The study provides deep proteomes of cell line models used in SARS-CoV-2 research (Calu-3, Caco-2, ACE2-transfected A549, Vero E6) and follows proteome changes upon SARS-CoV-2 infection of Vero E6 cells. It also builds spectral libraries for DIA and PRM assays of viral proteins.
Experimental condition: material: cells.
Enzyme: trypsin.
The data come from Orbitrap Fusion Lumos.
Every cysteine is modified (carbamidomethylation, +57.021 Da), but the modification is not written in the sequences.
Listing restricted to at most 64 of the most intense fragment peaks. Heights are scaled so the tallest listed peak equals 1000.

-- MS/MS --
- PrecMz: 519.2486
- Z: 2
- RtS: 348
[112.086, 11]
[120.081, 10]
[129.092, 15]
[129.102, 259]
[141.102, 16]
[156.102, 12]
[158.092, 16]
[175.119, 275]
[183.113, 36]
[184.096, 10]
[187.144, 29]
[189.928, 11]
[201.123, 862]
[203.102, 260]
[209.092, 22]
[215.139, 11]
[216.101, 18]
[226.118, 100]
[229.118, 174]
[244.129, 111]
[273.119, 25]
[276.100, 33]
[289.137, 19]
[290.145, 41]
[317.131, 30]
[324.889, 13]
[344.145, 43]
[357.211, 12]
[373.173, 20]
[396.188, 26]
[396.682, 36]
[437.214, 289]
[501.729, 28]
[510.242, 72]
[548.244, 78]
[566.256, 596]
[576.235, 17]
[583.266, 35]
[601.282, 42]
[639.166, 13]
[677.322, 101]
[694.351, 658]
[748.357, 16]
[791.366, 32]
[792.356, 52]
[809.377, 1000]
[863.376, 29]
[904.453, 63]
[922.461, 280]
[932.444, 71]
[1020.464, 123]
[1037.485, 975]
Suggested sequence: DLDKEFDR - very high, 99%
Cleavages seen: 7 of 7; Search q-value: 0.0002; Residues the ladder does not order: none
Matched peaks:
  809.38 y6
  1037.49 precursor
  201.12 a2
  694.35 y5
  566.26 y4
  437.21 y3
  922.46 y7
  175.12 y1
  229.12 b2
  244.13 DK internal
  677.32 y5-NH3
  548.24 y4-H2O
  510.24 precursor-H2O++
  904.45 y7-H2O
  792.36 y6-NH3
  344.15 b3
  601.28 b5
  290.15 y2
  396.68 y6-NH3++
  583.27 b5-H2O
  791.37 y6-H2O
  863.38 b7
  396.19 y6-H2O++
  273.12 y2-NH3
  373.17 DKE internal
  748.36 b6
  158.09 y1-NH3
  357.21 LDK internal
  112.09 Imm-R-NH3
  120.08 Imm-F